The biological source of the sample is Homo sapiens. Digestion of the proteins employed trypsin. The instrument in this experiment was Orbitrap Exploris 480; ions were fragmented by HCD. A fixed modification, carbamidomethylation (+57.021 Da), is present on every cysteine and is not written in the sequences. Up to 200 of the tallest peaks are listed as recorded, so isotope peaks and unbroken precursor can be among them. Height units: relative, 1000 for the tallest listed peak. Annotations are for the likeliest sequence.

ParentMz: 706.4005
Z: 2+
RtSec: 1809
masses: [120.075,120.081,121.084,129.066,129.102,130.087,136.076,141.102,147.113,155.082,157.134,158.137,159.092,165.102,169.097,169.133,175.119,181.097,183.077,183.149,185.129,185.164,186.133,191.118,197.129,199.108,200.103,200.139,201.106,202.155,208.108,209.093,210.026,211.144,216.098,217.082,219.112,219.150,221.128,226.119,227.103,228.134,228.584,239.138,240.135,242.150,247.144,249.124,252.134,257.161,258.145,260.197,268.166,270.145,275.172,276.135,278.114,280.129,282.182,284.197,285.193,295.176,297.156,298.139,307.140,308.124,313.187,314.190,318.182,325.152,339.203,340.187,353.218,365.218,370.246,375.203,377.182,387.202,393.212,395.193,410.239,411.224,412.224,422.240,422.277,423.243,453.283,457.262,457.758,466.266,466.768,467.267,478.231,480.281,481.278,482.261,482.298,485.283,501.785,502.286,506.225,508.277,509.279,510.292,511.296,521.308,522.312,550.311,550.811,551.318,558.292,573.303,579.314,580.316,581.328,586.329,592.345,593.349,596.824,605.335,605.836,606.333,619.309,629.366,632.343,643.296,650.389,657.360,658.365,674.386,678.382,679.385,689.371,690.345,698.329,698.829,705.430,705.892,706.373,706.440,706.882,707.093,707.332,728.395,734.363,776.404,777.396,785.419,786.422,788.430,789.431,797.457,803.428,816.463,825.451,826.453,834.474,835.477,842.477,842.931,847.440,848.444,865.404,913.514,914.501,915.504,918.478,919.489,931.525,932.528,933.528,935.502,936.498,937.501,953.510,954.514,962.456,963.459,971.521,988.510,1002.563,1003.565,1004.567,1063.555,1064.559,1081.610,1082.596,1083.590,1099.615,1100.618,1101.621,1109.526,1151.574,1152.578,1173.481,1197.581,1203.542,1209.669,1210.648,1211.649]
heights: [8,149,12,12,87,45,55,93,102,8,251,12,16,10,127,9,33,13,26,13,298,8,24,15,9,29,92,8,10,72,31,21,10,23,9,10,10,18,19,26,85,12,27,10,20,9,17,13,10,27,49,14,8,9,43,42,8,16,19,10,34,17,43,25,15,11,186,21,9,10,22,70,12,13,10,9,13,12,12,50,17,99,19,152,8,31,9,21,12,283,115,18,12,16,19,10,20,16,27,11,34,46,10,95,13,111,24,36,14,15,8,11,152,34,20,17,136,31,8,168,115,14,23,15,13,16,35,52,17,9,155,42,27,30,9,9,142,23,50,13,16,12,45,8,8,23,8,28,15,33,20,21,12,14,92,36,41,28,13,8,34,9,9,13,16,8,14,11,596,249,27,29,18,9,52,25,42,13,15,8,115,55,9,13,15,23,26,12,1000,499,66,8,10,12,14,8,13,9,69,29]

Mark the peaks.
[(1099.615, "y10+"), (931.525, "y8+"), (1100.618, "y10+ isotope"), (185.129, "b2+"), (466.266, "y8++"), (157.134, "a2+"), (932.528, "y8+ isotope"), (313.187, "b3+"), (605.335, "y11-H2O++"), (422.240, "y3+"), (579.314, "internal PAPELA"), (120.081, "immonium F"), (592.345, "y5+"), (169.097, "internal PA"), (466.768, "y8++ isotope"), (1002.563, "y9+"), (605.836, "y11-H2O++ isotope"), (521.308, "y4+"), (147.113, "y1+"), (411.224, "internal APEL"), (510.292, "internal PELAV"), (141.102, "internal PA-CO"), (200.103, "internal AQ"), (129.102, "y1-H2O+"), (227.103, "internal PE"), (340.187, "internal PEL"), (1210.648, "y11-NH3+"), (1101.621, "y10+ 2nd isotope"), (1003.565, "y9+ isotope"), (657.360, "internal PELAVF"), (395.193, "internal PAPE"), (258.145, "y2-NH3+"), (508.277, "internal PAPEL"), (130.087, "y1-NH3+"), (275.172, "y2+"), (297.156, "internal AQP"), (276.135, "internal FQ"), (834.474, "y7+"), (550.311, "y10++"), (285.193, "a3+"), (580.316, "internal PAPELA isotope"), (423.243, "y3+ isotope"), (593.349, "y5+ isotope"), (690.345, "b7-NH3+"), (199.108, "internal PE-CO"), (1211.649, "y11-NH3+ isotope"), (835.477, "y7+ isotope"), (501.785, "y9++"), (257.161, "y2-H2O+"), (933.528, "y8+ 2nd isotope"), (226.119, "internal QP"), (1082.596, "y10-NH3+"), (298.139, "internal APE"), (522.312, "y4+ isotope"), (186.133, "b2+ isotope"), (1081.610, "y10-H2O+"), (457.262, "y8-H2O++"), (314.190, "b3+ isotope"), (209.093, "internal PE-H2O"), (481.278, "b5+"), (412.224, "internal APEL isotope"), (219.150, "internal VF-CO"), (467.267, "y8++ 2nd isotope"), (658.365, "internal PELAVF isotope"), (410.239, "b4+"), (295.176, "b3-H2O+"), (247.144, "internal VF"), (914.501, "y8-NH3+"), (280.129, "internal APE-H2O"), (551.318, "y10++ 2nd isotope"), (550.811, "y10++ isotope"), (816.463, "y7-H2O+"), (606.333, "y11-H2O++ 2nd isotope"), (913.514, "y8-H2O+"), (511.296, "internal PELAV isotope"), (158.137, "a2+ isotope"), (803.428, "b8-NH3+"), (121.084, "immonium F isotope"), (353.218, "y6++"), (393.212, "b4-NH3+"), (1083.590, "y10-NH3+ isotope"), (502.286, "y9++ isotope"), (509.279, "internal PAPEL isotope"), (201.106, "internal AQ isotope"), (284.197, "internal LAV"), (375.203, "internal VFQ"), (1004.567, "y9+ 2nd isotope"), (453.283, "a5+"), (318.182, "internal AVF"), (1209.669, "y11-H2O+"), (915.504, "y8-NH3+ isotope")]

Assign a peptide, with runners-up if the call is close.
* LAQPAPELAVFQK, probability 99%

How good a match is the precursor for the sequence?
The calculated m/z comes out at 706.4008, for an error of -0.5 ppm.